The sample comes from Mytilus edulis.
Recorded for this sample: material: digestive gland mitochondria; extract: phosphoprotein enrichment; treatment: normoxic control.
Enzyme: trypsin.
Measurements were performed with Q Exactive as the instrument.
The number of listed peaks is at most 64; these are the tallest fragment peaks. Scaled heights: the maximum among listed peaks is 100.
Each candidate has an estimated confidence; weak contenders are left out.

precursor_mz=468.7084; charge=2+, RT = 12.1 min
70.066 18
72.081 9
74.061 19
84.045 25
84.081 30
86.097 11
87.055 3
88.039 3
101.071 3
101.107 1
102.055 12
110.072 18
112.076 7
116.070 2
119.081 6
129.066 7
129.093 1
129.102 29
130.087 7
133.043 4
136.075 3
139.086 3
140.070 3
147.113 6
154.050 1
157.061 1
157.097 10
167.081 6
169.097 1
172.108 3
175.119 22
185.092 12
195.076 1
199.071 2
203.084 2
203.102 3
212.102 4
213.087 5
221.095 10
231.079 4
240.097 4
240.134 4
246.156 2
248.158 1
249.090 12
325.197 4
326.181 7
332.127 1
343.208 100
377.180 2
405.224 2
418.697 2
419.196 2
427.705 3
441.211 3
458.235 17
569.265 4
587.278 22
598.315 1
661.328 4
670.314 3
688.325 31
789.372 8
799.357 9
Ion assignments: P immonium at 70.066; T immonium at 74.061; E-H2O immonium at 84.045; D immonium at 88.039; E immonium at 102.055; int(PA) at 169.097; y1 at 175.119; b2-CH4SO at 185.092; int(TT) at 203.102; int(DP) at 213.087; a2 at 221.095; b2-H2O at 231.079; y2 at 246.156; b2 at 249.090; y3-H2O at 325.197; y3-NH3 at 326.181; b3-H2O at 332.127; y3 at 343.208; y4-NH3 at 441.211; y4 at 458.235; y5-H2O at 569.265; y5 at 587.278; y6-H2O at 670.314; y6 at 688.325; y7 at 789.372
Putative peptide: M(ox)TTEDPAR - 0.99
Share of listed intensity explained: 62%
Cleavages seen: 7 of 7
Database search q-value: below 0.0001
Taxon: Mytilus edulis